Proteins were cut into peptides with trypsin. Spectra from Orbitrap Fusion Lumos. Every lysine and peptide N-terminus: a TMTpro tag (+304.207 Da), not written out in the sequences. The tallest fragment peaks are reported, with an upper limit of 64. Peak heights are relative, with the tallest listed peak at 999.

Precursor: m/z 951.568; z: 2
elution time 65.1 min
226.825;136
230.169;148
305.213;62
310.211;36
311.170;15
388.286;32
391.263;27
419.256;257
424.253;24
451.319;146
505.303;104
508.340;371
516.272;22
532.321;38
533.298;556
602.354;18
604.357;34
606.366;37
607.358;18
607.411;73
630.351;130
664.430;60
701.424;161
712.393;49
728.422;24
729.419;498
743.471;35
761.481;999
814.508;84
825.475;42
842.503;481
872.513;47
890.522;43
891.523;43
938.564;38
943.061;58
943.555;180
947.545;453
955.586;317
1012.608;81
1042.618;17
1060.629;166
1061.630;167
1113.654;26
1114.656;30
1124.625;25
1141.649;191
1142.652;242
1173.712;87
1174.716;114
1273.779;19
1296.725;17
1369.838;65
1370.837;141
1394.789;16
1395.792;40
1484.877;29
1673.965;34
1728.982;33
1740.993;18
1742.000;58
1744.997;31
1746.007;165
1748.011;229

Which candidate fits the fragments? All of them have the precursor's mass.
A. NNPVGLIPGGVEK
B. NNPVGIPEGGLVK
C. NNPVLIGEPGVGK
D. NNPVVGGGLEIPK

The answer is C. Matched ions (b and y): 9 for A, 7 for B, 19 for C and 7 for D.

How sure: very strong
Interpreted peaks: y1 = 451.319; y2 = 508.340; y3 = 607.411; y4 = 664.430; y5 = 761.481; y6 = 890.522; y7 = 947.545; y8 = 1060.629; y9 = 1173.712; y11 = 1369.838; b1 = 419.256; b2 = 533.298; b3 = 630.351; b4 = 729.419; b5 = 842.503; b6 = 955.586; b7 = 1012.608; b8 = 1141.649; b11 = 1394.789; y6-H2O = 872.513; y8-H2O = 1042.618; b2-NH3 = 516.272; b4-NH3 = 712.393; b5-NH3 = 825.475; b6-NH3 = 938.564; b8-NH3 = 1124.625; a1 = 391.263; a2 = 505.303; a3 = 602.354; a4 = 701.424; a5 = 814.508; a8 = 1113.654; parent-NH3^2 = 943.061; int(PVL) = 310.211; int(NPV) = 311.170; int(NPVL) = 424.253; whole tag = 305.213; y6 13C = 891.523; y8 13C = 1061.630; a8 13C = 1114.656; b8 13C = 1142.652; y9 13C = 1174.716